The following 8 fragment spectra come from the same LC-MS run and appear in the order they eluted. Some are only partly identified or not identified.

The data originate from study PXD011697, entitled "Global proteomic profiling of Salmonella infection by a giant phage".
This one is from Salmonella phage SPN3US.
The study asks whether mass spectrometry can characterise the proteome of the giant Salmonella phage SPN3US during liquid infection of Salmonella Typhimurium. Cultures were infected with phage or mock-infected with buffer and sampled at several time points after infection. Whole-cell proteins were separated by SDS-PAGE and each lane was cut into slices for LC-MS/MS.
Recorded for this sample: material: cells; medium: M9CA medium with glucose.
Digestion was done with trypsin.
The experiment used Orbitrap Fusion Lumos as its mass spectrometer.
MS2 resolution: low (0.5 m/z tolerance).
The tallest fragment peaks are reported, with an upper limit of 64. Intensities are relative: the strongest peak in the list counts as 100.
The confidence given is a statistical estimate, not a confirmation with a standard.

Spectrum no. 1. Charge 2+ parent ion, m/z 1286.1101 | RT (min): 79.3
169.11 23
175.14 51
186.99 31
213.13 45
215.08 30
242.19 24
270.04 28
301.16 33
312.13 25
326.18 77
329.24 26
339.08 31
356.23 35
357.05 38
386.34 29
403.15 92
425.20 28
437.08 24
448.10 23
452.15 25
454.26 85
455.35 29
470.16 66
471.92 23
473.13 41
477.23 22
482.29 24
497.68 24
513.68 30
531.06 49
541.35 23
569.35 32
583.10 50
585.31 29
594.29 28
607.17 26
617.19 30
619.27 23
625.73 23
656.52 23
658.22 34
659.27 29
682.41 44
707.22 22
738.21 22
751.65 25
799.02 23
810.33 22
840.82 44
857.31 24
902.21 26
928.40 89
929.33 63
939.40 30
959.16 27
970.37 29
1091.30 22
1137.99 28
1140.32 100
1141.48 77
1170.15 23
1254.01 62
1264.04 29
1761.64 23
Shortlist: {"TLTGM(ox)SSINFSFKPDAYYQPMR with an M+1 precursor": "good, 90%"}
Elemental formula: C115H172N28O35S2
Theoretical neutral mass: 2569.1981 Da
Species: Salmonella phage
Assigned peaks:
- y1, 175.14
- a2, 186.99
- b2, 215.08
- y3, 403.15
- y4, 531.06
- b6, 607.17
- y6, 857.31
- y7, 928.40
- y7 13C, 929.33
- y15 2+ or b17 2+, 939.40
- y9, 1140.32
- y9 13C, 1141.48

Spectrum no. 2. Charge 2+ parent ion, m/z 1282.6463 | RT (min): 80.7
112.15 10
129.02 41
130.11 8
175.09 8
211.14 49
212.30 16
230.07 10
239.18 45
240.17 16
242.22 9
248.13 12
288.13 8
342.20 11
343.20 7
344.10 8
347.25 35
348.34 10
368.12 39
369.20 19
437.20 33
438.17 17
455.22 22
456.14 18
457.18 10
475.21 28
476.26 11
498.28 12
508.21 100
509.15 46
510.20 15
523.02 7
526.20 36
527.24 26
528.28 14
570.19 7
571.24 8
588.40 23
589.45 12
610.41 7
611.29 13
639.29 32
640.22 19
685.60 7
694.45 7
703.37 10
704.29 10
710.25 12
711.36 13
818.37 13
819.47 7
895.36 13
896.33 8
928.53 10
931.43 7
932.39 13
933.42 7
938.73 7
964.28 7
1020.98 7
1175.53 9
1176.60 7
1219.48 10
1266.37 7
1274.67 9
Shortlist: {"(+26)-VLESAIANAEHNDGADIDDLKVTK": "good, 90%"}
Theoretical neutral mass: 2563.2766 Da
Assigned peaks:
- y1-H2O, 129.02
- a2, 211.14
- y2-H2O, 230.07
- b2, 239.18
- y2, 248.13
- y3, 347.25
- b3, 368.12
- b4-H2O, 437.20
- b4, 455.22
- y4, 475.21
- y4 13C, 476.26
- a5, 498.28
- b5-H2O, 508.21
- b5-H2O 13C, 509.15
- b5, 526.20
- y5-H2O, 570.19
- y5-NH3, 571.24
- y5, 588.40
- a6, 611.29
- b6, 639.29
- y6, 703.37
- b7, 710.25
- y7, 818.37
- y7 13C, 819.47
- b9, 895.36
- b9 13C, 896.33
- y8, 931.43

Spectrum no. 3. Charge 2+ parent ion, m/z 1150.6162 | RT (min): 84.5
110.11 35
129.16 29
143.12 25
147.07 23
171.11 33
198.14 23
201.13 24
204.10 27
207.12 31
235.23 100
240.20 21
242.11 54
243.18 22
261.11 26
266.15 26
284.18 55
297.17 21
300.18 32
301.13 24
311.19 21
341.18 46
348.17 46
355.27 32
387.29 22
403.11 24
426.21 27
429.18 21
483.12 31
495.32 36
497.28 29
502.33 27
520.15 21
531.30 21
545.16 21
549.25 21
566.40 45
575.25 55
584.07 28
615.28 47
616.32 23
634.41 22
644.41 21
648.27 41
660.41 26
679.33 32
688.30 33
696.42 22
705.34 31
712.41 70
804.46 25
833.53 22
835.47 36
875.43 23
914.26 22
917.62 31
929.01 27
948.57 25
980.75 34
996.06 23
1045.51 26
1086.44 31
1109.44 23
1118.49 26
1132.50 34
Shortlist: {"(+26)-TNVPHIFAIGDIVGQPM(ox)LAHK": "fair, 80%", "something unlisted": "speculative, 20%"}
Assigned peaks:
- immonium H, 110.11
- y1-H2O, 129.16
- y1, 147.07
- b2, 242.11
- y2-H2O, 266.15
- y2, 284.18
- b3, 341.18
- y3, 355.27
- b5, 575.25
- y5, 615.28
- y5 13C, 616.32
- a6, 660.41
- b6, 688.30
- y6, 712.41
- b7, 835.47
- y18 2+, 980.75

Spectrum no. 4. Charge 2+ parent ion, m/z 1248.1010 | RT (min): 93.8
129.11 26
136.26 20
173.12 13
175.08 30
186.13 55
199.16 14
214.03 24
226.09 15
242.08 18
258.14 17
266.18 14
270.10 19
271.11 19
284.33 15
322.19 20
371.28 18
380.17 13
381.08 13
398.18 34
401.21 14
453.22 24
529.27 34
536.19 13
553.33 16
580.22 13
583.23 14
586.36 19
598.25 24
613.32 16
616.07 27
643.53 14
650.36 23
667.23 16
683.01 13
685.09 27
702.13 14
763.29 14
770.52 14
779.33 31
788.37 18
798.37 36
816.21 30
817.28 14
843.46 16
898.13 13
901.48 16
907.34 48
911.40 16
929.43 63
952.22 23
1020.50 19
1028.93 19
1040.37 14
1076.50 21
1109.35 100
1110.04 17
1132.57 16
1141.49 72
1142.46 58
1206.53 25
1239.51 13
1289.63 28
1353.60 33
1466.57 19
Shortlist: {"NVPN(deam)GQMSSLIFGELQENTLM(ox)R": "good, 85%", "something unlisted": "speculative, 15%"}
Elemental formula: C105H171N29O37S2
Theoretical neutral mass: 2494.1832 Da
Assigned peaks:
- y1, 175.08
- a2, 186.13
- b2, 214.03
- y2, 322.19
- a4, 398.18
- y4, 536.19
- a6, 583.23
- y5, 650.36
- y6, 779.33
- y7, 907.34
- y8, 1020.50
- y9-NH3 or y20-H2O 2+, 1132.57
- y20 2+, 1141.49
- y10, 1206.53
- b12, 1289.63
- y11, 1353.60
- y12, 1466.57

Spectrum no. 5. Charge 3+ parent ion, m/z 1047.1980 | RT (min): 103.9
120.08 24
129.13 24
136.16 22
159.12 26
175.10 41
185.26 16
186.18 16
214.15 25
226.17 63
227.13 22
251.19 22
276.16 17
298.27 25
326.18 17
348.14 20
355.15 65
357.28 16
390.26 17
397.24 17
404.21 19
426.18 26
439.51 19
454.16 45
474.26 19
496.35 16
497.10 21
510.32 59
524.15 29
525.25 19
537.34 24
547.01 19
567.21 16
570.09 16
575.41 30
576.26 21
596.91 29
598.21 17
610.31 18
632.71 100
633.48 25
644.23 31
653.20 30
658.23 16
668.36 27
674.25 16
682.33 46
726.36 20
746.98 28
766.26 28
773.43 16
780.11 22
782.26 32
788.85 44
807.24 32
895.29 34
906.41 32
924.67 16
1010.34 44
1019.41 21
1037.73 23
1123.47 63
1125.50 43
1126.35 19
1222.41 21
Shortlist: {"LHK(cam)AHYVLMNVEAPQEVIDELETTFR": "tentative, 55%", "LHKAH(cam)YVLMNVEAPQEVIDELETTFR": "speculative, 15%", "something unlisted": "speculative, 30%"}
Assigned peaks for the leading candidate:
- immonium F, 120.08
- y1, 175.10
- b6 2+, 404.21
- b7 2+, 454.16
- b8 2+, 510.32
- y4, 524.15
- b10 2+, 632.71
- b5, 644.23
- y5, 653.20
- b11 2+, 682.33
- b12 2+, 746.98
- y6, 766.26
- b13-H2O 2+, 773.43
- b13 2+, 782.26
- y13 2+, 788.85
- b6, 807.24
- y7, 895.29
- b7, 906.41
- y8, 1010.34
- b8, 1019.41
- y9, 1123.47
- y10, 1222.41

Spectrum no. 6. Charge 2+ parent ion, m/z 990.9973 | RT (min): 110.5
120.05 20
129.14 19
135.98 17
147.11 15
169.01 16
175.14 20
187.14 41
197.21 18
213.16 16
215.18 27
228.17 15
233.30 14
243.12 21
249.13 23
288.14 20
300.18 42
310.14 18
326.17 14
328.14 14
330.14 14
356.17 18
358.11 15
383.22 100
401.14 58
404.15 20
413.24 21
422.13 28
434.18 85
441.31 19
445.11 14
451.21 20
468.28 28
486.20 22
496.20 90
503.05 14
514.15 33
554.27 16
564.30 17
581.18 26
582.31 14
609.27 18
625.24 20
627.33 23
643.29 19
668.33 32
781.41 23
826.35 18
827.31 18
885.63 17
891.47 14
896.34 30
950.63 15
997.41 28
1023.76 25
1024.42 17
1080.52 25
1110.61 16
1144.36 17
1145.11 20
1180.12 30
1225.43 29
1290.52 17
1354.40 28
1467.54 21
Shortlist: {"GELTIIEDLTDLSM(ox)PW(kyn)K": "good, 85%", "something unlisted": "speculative, 15%"}
Elemental formula: C87H141N19O31S
Theoretical neutral mass: 1979.9762 Da
Species: Salmonella phage
Assigned peaks:
- y1-H2O, 129.14
- y1, 147.11
- b2-H2O, 169.01
- b2, 187.14
- b3, 300.18
- b4-H2O, 383.22
- b4, 401.14
- y3, 434.18
- a5, 486.20
- b5-H2O, 496.20
- b5, 514.15
- y4, 581.18
- b6-H2O, 609.27
- b6, 627.33
- y5, 668.33
- y6, 781.41
- y7, 896.34
- y8, 997.41
- y9, 1110.61
- y10, 1225.43
- y11, 1354.40
- y12, 1467.54

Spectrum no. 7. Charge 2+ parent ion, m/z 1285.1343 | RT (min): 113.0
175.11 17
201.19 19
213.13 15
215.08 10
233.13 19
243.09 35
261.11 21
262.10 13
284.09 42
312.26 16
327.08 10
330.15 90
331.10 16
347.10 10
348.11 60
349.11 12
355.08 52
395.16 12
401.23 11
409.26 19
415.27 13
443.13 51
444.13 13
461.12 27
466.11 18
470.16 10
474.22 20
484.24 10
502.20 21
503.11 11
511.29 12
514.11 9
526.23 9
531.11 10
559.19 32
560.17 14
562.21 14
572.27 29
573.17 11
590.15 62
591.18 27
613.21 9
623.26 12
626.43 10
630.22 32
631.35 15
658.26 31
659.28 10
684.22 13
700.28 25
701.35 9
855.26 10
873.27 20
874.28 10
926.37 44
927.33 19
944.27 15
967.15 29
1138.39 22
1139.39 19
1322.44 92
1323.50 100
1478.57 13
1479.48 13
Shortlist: {"(ac)-AFSLEPDAAFGVPSPDLIQYFSR": "good, 85%", "something unlisted": "speculative, 15%"}
Elemental formula: C120H173N27O36
Theoretical neutral mass: 2568.2537 Da
Assigned peaks:
- y1, 175.11
- a2, 233.13
- b2-H2O, 243.09
- b2, 261.11
- b3-H2O, 330.15
- b3, 348.11
- y3, 409.26
- b4-H2O, 443.13
- b4-H2O 13C, 444.13
- b4, 461.12
- a5, 562.21
- y4 or b5-H2O, 572.27
- b5, 590.15
- b5 13C, 591.18
- y5, 700.28
- y5 13C, 701.35
- b8-H2O, 855.26
- b8, 873.27
- b8 13C, 874.28
- y7, 926.37
- y7 13C, 927.33
- b9, 944.27
- y9, 1138.39
- y9 13C, 1139.39
- y11, 1322.44
- y13, 1478.57
- y13 13C, 1479.48

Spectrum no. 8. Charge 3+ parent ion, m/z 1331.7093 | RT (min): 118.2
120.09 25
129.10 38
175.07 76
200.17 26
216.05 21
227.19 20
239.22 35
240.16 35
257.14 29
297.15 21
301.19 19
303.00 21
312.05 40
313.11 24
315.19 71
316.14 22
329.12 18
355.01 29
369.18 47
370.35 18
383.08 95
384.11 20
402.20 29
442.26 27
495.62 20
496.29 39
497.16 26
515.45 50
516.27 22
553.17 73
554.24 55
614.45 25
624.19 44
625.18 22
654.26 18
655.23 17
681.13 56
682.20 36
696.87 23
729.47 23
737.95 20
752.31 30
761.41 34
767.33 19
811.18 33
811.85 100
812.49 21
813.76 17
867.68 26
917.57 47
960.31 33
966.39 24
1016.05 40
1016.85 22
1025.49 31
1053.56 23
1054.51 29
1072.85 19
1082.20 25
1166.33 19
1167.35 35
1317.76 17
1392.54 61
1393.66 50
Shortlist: {"QEAALGAGAAHS(-h2o)EALNFIVNTILAQKPELSAQLTAIGHR": "speculative, 15%", "QEAALGAGAAHSE(-h2o)ALNFIVNTILAQKPELSAQLTAIGHR": "speculative, 15%", "QEAALGAGAAHSEALNFIVNT(-h2o)ILAQKPELSAQLTAIGHR": "speculative, 5%", "something unlisted": "fair, 65%"}
Assigned peaks for the leading candidate:
- immonium F, 120.09
- y1, 175.07
- a3, 301.19
- y2, 312.05
- b3, 329.12
- y3, 369.18
- b4-NH3, 383.08
- b4-NH3 13C, 384.11
- y5, 553.17
- b14 2+ or b7-NH3, 624.19
- y6, 654.26
- y13 2+, 696.87
- y7, 767.33
- b17 2+, 811.18
- b18 2+ or b26 3+, 867.68
- b11-NH3, 960.31
- y9, 966.39
- y10, 1053.56
- y11, 1166.33
- y24 2+, 1317.76
- y13, 1392.54
- y13 13C, 1393.66